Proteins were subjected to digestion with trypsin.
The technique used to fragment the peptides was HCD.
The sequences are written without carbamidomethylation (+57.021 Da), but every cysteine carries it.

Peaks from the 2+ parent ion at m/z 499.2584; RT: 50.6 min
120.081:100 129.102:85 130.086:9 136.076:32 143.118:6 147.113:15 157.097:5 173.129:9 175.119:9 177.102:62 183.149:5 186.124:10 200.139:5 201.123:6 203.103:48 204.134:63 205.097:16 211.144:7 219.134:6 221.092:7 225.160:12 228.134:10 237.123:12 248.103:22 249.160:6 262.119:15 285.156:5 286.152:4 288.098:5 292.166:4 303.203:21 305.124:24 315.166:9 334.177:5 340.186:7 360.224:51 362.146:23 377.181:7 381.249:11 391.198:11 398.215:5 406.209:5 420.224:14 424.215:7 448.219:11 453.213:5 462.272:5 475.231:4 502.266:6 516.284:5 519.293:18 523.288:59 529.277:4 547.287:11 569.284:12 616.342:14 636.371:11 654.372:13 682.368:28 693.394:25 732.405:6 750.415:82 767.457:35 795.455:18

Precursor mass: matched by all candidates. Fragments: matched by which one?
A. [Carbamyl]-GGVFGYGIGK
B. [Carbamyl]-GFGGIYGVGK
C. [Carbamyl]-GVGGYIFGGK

B, i.e. [Carbamyl]-GFGGIYGVGK. Series b and y, matched ions: 2 for A, 12 for B and 2 for C.

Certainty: secure, 99%
Assigned peaks:
Imm-F: 120.081
y1-H2O: 129.102
y8: 750.415
y2: 204.134
internal FG-CO: 177.102
y5: 523.288
y4: 360.224
Imm-Y: 136.076
y7: 693.394
b3: 305.124
b4: 362.146
b2: 248.103
y3: 303.203
internal FG: 205.097
y1: 147.113
internal FGG: 262.119
internal GGIY: 391.198
y6: 636.371
internal GGI: 228.134
y2-H2O: 186.124
y1-NH3: 130.086
internal YG: 221.092
internal YGVG: 377.181
internal GIY: 334.177
internal GV: 157.097
b5: 475.231